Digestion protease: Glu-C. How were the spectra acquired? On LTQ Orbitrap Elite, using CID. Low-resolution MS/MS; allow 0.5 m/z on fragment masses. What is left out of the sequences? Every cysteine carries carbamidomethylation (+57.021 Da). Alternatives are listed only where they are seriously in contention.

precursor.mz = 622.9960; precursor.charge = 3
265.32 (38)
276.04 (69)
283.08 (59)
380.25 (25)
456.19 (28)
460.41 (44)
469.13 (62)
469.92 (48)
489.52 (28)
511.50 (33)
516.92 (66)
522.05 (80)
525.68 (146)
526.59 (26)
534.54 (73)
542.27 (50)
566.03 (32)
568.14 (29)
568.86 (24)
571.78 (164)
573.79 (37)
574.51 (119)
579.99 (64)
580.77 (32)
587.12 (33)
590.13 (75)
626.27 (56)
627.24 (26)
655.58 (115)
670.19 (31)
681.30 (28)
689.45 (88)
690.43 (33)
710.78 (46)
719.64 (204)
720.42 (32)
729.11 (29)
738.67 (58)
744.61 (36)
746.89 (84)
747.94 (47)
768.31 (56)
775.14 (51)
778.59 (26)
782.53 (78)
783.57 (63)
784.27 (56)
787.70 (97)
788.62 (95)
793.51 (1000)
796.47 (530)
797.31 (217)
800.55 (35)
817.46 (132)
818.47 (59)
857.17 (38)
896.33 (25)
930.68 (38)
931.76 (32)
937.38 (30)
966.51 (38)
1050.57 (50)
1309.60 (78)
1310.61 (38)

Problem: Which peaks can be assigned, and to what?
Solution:
276.04	y2+ +KE
689.45	y6+
817.46	y7+ +K
930.68	y8+ +I
857.17	y15++
571.78	y15+++
283.08	b3+ +GPK
380.25	b4+ +P
626.27	b6+ +MD
937.38	b9+ +SSH
469.13	b9++
746.89	b14++
796.47	b15++ +V
787.70	b15-H2O++ or b15-NH3++
627.24	b6+ isotope
690.43	y6+ isotope
818.47	y7+ isotope

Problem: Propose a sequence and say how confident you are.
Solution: GPKPMDSSHIKVTNVKE (firm)

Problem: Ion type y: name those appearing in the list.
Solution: y2, y6, y7, y8 and y15.